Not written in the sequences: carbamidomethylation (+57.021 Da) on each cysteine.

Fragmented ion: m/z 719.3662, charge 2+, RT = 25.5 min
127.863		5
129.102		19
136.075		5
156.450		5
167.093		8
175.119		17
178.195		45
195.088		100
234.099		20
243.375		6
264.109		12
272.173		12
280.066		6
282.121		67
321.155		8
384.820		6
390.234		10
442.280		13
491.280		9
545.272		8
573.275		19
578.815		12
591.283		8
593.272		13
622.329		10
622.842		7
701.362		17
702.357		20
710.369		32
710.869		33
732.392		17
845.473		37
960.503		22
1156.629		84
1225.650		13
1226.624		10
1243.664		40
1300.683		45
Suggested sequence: HGSPVDICTAKPR (confident)
Mods: only the fixed ones
Monoisotopic mass: 1436.7194 Da
Precursor mass error: -1.1 ppm
Share of listed intensity explained: 71%
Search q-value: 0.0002
Residues the ladder does not order: P4-V5, C8-K11
Assignments: y1 175.119, y2 272.173, y6 732.392, y7 845.473, y8 960.503, y10 1156.629, y10^2 578.815, y11 1243.664, y11^2 622.329, y12 1300.683, b2 195.088, b3 282.121, b6 593.272, y11-H2O 1225.650, y11-NH3 1226.624, b3-H2O 264.109, a2 167.093, parent-H2O^2 710.369, parent-NH3^2 710.869

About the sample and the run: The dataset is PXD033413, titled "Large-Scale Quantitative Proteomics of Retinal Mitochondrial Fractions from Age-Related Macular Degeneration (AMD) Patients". The sample derives from Homo sapiens. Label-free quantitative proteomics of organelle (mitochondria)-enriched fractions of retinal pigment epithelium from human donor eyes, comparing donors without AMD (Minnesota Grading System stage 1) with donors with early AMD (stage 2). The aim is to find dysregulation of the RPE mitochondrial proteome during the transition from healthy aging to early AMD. Sample conditions: material: retinal pigment epithelium, organelle-enriched fraction; clinical group: early AMD (Minnesota Grading System stage 2). enzyme=trypsin. Mass spectrometer used: Orbitrap Fusion Lumos.